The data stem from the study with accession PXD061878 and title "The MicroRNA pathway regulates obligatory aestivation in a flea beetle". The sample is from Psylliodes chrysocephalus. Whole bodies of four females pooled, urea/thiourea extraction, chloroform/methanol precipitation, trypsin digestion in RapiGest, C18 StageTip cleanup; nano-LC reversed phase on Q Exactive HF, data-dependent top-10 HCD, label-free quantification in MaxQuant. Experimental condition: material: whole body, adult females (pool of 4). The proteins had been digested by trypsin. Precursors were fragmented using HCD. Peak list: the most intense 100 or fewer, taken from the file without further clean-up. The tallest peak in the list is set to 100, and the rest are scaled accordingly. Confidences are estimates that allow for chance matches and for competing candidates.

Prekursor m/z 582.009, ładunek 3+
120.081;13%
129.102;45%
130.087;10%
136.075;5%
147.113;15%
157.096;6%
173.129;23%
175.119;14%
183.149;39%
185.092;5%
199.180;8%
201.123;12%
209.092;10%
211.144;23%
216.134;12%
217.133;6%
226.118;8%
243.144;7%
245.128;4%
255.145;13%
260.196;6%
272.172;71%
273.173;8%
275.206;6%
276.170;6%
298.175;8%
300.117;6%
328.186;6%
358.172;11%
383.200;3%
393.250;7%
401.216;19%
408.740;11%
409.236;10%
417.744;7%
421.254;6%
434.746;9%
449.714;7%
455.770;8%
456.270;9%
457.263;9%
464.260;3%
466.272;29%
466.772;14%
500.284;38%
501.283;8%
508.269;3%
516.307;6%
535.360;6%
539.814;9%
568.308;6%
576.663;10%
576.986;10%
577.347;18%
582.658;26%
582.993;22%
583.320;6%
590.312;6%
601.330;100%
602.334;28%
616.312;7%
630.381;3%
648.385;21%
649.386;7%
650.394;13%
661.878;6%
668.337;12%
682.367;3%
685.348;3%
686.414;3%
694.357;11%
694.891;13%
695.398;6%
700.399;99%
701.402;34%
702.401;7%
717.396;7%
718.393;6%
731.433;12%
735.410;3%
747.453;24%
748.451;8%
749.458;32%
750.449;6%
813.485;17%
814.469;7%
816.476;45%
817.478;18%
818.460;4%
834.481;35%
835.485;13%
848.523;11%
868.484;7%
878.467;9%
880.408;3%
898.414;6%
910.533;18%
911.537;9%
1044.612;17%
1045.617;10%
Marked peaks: y5 601.330, y6 700.399, y2 272.172, b9-H2O 816.476, internal-GV-CO 129.102, internal-PI-CO 183.149, y4 500.284, b9 834.481, y6 isotope 701.402, b10^2 466.272, y5 isotope 602.334, b8 747.453, internal-PI 211.144, internal-VT-CO 173.129, b7 648.385, y3 401.216, b9-H2O isotope 817.478, b6 577.347, y8 910.533, y7 813.485, b11 1044.612, y1 175.119, b10^2 isotope 466.772, y2-NH3 255.145, b9 isotope 835.485, internal-VT 201.123, b9-H2O^2 408.740, b11 isotope 1045.617, b10-H2O^2 457.263, y10-H2O^2 539.814, y8 isotope 911.537, y8^2 isotope 456.270, b8 isotope 748.451, a2 199.180, y8^2 455.770, y4 isotope 501.283, y2 isotope 273.173, internal-SPI 298.175, y6 2nd isotope 702.401, b9^2 417.744, b7 isotope 649.386, b4 421.254, internal-GV 157.096, internal-SP 185.092, b7-H2O 630.381, y3-H2O 383.200
Sequence: LLGHGVAVSPIVTVEPR
Posterior probability: 99%
Other candidates: none
Mods: none
Elemental formula: C79H134N22O22
Monoisotopic mass: 1743.0043 Da
Explained intensity: 68%
Bonds covered: 12 of 16
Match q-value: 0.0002
Source protein: Ankyrin (PSYICH_LOCUS1177, A0A9P0G6T4)
Protein's organism: Psylliodes chrysocephalus
Neutral mass: 1743.005 Da
Order not fixed by the main ion series: L1-H4, G5-V6
Probable second peptide in the scan: NKDPLNDTVVDLFKK (3+, m/z 582.66): y1 147.113, b2 243.144, y2 275.206, b3 358.172, y4 535.360, b5 568.308, y6 749.458, y7 848.523